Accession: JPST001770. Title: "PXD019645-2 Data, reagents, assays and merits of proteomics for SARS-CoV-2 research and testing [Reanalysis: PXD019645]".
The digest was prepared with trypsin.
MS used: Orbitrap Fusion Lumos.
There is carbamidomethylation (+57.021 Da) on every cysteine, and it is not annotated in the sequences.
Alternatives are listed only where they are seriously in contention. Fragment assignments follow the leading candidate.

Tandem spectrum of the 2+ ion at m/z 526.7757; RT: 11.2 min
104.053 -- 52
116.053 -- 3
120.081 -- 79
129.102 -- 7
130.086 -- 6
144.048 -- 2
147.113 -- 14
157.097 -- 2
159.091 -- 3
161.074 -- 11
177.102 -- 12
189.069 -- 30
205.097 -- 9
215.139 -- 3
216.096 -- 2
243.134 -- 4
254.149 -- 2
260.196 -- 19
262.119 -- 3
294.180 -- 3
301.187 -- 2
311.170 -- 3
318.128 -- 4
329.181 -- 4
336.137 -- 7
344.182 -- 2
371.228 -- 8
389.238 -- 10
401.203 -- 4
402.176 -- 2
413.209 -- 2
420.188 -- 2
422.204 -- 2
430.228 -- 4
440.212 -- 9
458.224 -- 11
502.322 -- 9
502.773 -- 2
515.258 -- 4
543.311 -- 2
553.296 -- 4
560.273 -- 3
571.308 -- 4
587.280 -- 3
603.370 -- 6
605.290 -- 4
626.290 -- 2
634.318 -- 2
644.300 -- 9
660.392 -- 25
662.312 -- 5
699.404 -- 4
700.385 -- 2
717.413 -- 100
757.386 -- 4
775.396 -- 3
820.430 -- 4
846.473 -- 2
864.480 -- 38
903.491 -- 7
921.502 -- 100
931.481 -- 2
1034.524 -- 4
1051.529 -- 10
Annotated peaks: 147.113: y1, 260.196: y2, 389.238: y3, 502.322: y4, 603.370: y5, 660.392: y6, 717.413: y7, 864.480: y8, 921.502: y9, 189.069: b2, 336.137: b3, 129.102: y1-H2O, 130.086: y1-NH3, 371.228: y3-H2O, 699.404: y7-H2O, 700.385: y7-NH3, 846.473: y8-H2O, 903.491: y9-H2O, 318.128: b3-H2O, 161.074: a2, 177.102: int GF-CO, 205.097: int GF, 215.139: int TL, 216.096: int GGT, 243.134: int LE, 262.119: int GFG, 329.181: int GGTL, 344.182: int TLE, 401.203: int GTLE, 104.053: M immonium, 120.081: F immonium
Top hit: MGFGGTLEIK (secure, 99%)
Modifications: none
Molecular formula: C47H77N11O14S
Cleavages seen: 9 of 9
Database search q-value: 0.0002
Observed mass: 1051.537 Da
Order taken from the database: none